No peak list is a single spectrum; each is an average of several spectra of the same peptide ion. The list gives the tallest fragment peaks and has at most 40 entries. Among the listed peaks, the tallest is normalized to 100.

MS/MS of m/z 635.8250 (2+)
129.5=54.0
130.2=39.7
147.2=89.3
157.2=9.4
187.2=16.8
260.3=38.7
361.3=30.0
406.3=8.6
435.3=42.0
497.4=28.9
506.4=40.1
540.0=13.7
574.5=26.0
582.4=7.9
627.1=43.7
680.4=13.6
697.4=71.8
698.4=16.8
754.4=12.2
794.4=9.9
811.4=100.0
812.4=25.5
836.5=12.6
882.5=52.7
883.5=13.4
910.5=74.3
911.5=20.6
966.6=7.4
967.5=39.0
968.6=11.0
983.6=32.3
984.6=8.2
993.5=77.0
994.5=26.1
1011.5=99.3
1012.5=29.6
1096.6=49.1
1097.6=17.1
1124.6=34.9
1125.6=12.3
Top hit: RYDFDGGVTIK [high]
Bond coverage: 8 of 10
Residues the ladder does not order: R1-D3
Peak identities:
130.2  y1-NH3
147.2  y1
260.3  y2
361.3  y3
406.3  b7²⁺
435.3  b3
506.4  b9²⁺
574.5  y6
582.4  b4
627.1  p-H2O²⁺
680.4  b5-NH3
697.4  b5
698.4  b5 13C
754.4  b6
794.4  b7-NH3
811.4  b7
812.4  b7 13C
836.5  y8
910.5  b8
911.5  b8 13C
993.5  b9-H2O
1011.5  b9
1012.5  b9 13C
1124.6  b10
1125.6  b10 13C

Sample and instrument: The sample was prepared from Zea mays. Note that fragmentation was by HCD. Fragment m/z values are accurate only to about 0.5.